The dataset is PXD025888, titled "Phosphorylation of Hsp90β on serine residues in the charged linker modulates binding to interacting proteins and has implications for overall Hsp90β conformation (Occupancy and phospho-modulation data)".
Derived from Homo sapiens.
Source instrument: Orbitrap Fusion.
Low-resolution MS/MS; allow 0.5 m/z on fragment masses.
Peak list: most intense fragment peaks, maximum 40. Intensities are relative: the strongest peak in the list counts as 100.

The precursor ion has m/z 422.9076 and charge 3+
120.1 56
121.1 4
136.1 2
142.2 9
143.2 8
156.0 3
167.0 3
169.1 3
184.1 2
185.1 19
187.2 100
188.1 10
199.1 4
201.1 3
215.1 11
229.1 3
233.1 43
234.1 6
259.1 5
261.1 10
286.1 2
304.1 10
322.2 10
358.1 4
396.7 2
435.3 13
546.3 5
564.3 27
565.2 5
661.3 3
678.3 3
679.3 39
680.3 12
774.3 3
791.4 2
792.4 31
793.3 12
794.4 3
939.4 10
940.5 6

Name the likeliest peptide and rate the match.
#1 TILFIDEIHR(+10.01): confident

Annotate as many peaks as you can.
y1+ = 185.1; y2+ = 322.2; y3+ = 435.3; y4+ = 564.3; y5+ = 679.3; y6+ = 792.4; y6++ = 396.7; y7+ = 939.4; b2+ = 215.1; y1-H2O+ = 167.0; y2-H2O+ = 304.1; y4-H2O+ = 546.3; y5-H2O+ = 661.3; y6-H2O+ = 774.3; a2+ = 187.2; immonium F = 120.1; y4+ M+1 = 565.2; y5+ M+1 = 680.3; y6+ M+1 = 793.3; y7+ M+1 = 940.5

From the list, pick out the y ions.
y1, y2, y3, y4, y5, y6 and y7.

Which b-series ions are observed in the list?
b2.

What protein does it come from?
ATPase WRNIP1 (WRNIP1, Q96S55), residues 323 to 332.